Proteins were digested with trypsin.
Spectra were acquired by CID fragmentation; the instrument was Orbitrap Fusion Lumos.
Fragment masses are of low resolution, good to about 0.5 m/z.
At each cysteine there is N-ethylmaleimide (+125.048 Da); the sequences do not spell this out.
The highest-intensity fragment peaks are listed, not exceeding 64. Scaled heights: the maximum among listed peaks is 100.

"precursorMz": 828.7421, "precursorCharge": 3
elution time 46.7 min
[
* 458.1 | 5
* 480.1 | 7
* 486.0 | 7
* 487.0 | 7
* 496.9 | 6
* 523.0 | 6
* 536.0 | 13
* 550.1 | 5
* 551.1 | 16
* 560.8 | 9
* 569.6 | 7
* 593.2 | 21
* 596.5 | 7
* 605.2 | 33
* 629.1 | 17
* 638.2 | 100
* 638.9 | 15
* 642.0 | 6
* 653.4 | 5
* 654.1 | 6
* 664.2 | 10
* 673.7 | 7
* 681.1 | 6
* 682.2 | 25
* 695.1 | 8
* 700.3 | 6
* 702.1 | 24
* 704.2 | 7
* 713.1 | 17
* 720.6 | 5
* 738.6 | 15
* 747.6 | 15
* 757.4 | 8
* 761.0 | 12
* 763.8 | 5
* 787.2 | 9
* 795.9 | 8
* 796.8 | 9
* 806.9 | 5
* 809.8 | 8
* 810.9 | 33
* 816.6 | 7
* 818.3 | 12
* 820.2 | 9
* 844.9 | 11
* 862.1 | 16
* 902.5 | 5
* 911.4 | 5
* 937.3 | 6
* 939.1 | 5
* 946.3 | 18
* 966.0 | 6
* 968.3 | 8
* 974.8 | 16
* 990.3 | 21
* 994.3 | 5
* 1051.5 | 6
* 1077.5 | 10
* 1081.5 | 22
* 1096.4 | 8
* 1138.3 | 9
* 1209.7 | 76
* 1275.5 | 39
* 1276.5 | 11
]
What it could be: no confident match
Observed mass: 2483.204 Da